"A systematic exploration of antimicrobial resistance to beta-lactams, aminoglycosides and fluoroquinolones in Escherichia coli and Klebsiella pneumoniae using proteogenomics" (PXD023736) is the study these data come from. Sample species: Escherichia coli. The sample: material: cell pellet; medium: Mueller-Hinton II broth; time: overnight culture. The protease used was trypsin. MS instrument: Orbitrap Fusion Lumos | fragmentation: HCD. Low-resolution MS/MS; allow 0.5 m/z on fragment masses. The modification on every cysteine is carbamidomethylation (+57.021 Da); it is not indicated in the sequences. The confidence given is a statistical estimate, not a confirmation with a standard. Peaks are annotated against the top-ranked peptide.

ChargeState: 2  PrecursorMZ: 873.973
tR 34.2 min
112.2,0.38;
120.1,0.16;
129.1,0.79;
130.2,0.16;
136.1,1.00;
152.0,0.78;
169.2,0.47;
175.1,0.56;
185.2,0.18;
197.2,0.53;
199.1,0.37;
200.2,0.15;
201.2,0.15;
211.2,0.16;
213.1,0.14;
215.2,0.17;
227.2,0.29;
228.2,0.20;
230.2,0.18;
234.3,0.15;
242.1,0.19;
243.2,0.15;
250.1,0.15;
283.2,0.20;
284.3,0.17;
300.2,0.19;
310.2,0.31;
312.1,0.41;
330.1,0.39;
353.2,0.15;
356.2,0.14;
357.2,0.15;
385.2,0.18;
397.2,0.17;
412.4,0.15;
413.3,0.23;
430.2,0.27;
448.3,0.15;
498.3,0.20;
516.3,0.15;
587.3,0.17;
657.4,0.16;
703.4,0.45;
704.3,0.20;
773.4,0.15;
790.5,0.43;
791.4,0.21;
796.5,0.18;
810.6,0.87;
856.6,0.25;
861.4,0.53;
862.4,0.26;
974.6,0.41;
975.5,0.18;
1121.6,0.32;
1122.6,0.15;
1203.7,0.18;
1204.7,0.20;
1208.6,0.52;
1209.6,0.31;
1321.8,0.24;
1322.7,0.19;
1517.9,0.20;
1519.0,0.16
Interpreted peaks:
120.1 Imm-F
175.1 y1
213.1 b2-NH3
230.2 b2
310.2 b3-NH3
703.4 y7
704.3 y7 isotope
773.4 b7 or y8-NH3
790.5 y8
791.4 y8 isotope
861.4 y9
862.4 y9 isotope
974.6 y10
975.5 y10 isotope
1121.6 y11
1122.6 y11 isotope
1208.6 y12
1209.6 y12 isotope
1321.8 y13
1322.7 y13 isotope
1517.9 y15
1519.0 y15 isotope
Peptide call: TKPVLSFLASPGGTSER - very strong
Molecular formula: C77H127N21O25 | Intensity explained: 35% | Bonds covered: 9 of 16 | From protein: ADP-ribose pyrophosphatase (nudF, P83843) | Organism: Escherichia coli | Measured neutral mass: 1745.931 Da | Order not fixed by the main ion series: T1-K2, P3-V4, P11-E16